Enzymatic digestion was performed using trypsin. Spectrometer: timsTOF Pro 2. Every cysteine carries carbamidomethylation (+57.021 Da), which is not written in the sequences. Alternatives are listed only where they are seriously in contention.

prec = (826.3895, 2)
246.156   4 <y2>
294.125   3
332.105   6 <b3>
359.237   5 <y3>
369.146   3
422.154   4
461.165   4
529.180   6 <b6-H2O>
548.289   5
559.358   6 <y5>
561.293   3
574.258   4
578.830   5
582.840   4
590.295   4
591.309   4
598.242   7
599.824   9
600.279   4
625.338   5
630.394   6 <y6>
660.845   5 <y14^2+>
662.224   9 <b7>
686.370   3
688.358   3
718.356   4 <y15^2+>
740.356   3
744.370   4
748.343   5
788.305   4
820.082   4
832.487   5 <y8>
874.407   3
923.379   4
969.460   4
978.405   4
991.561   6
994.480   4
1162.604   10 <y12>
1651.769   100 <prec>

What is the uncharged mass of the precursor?
Applying (m/z − 1.00728) × 2 yields 1650.764 Da.

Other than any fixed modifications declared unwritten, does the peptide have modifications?
Yes, it is modified: deamidation on N2.

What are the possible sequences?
{"TN(deam)DSAGDGTTTASILAR": "95%"}